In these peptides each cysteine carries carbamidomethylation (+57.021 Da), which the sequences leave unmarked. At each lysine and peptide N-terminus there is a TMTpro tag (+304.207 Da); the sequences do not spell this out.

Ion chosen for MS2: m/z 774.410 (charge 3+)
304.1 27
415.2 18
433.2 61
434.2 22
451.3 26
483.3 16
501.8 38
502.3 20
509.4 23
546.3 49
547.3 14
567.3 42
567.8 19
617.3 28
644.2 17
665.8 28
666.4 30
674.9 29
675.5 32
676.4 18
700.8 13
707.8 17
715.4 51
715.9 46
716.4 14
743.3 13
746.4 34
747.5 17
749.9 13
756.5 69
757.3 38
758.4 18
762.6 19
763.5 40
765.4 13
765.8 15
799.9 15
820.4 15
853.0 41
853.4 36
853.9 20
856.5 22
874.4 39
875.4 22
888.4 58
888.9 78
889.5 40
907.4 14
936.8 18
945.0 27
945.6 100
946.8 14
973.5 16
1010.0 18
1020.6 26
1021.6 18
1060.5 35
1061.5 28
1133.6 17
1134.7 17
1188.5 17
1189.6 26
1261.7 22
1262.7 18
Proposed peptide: EELSGSLLQSVQEALEER [99%]
Matched intensity: 44% | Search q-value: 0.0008 | Species: Homo sapiens
Fragment annotation: 304.1 is y2, 433.2 is y3, 546.3 is y4, 617.3 is y5, 746.4 is y6, 874.4 is y7, 973.5 is y8, 1060.5 is y9, 1188.5 is y10, 707.8 is y12(2+), 763.5 is b4, 820.4 is b5, 907.4 is b6, 1020.6 is b7, 1133.6 is b8, 1261.7 is b9, 674.9 is b10(2+), 853.0 is b13(2+), 888.9 is b14(2+), 1010.0 is b16(2+), 715.4 is b11-18(2+), 547.3 is y4+i, 747.5 is y6+i, 875.4 is y7+i, 1021.6 is b7+i, 1061.5 is y9+i, 1262.7 is b9+i

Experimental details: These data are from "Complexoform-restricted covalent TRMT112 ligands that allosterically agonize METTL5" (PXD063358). Sample: Homo sapiens. The proteins had been digested by trypsin. Fragment ions were generated by CID. The fragment scans are low resolution (about ±0.5 m/z).